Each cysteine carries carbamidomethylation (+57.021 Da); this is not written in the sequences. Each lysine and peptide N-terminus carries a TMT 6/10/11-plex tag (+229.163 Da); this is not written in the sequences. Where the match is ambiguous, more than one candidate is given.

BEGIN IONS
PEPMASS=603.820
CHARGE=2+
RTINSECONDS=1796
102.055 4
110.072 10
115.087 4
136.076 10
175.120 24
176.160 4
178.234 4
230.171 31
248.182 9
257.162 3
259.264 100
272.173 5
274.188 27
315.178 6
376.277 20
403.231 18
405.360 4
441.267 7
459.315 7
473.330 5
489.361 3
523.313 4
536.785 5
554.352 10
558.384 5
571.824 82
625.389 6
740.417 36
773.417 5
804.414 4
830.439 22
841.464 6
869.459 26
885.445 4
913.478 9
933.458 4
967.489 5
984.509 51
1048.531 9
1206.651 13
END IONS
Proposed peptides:
  M(ox)GALAN(deam)EVR (prob. 98%)
Monoisotopic mass: 1205.6277 Da
Backbone bonds with an ion: 5 of 8
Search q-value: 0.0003
Species: Bacillus subtilis
Order taken from the database: A3-N6
Interpreted peaks: imm(E) 102.06 | y1 175.12 | intact tag 230.17 | y2-NH3 257.16 | y2 274.19 | y3 403.23 | b3-CH4SO 441.27 | b4-CH4SO 554.35 | prec-CH4SO 2+ 571.82 | b5-CH4SO 625.39 | b6-CH4SO 740.42 | y7 773.42 | b6 804.41 | y8 830.44 | b7-CH4SO 869.46 | b7 933.46

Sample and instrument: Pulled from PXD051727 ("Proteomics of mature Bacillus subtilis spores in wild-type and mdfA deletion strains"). The biological material was derived from Bacillus subtilis PY79. Sample conditions: strain: PY79; material: mature spores; extract: high pH reversed-phase peptide fraction; fraction: 1. Digestion: trypsin. Analysis was carried out on Orbitrap Fusion.